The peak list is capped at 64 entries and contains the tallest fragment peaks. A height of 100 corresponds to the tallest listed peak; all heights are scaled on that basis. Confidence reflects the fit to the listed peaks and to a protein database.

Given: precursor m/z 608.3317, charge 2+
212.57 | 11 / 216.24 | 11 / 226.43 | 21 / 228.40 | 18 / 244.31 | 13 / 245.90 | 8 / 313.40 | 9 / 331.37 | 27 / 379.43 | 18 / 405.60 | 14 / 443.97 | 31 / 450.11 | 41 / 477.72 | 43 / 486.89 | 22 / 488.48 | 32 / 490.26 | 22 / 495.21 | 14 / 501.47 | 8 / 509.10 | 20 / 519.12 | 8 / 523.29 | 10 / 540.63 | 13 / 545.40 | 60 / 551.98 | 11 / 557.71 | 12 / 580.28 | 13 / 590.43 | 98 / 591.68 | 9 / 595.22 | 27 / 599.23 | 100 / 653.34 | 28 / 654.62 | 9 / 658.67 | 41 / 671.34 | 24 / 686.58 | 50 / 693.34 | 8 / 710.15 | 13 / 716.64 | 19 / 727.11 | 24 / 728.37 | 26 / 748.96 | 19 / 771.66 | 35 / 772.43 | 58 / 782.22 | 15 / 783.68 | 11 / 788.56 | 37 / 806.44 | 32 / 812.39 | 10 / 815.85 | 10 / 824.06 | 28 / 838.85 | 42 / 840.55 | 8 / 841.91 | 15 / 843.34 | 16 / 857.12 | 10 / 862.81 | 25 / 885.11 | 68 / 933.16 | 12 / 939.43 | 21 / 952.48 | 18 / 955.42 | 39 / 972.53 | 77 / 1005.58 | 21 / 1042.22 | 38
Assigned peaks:
488.48 → y4
545.40 → y5
658.67 → y6
772.43 → y7
972.53 → y9
486.89 → y9++
244.31 → b2
331.37 → b3
671.34 → b6
728.37 → b7
653.34 → b6-H2O
840.55 → b8-NH3
952.48 → b9-H2O
216.24 → a2
599.23 → precursor-H2O++
Hits:
1) GWSLNLGELAR - firm, 99%
PTMs: none
Monoisotopic mass: 1214.6408 Da
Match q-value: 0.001

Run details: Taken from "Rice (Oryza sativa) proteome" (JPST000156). Sampled organism(s): Oryza sativa. Sample conditions: material: undifferentiated cultured cells; extract: tryptic digest; fraction: IEF fraction 4. The protease here was trypsin. MS instrument: LTQ Orbitrap. Fragment tolerance: 0.5 m/z.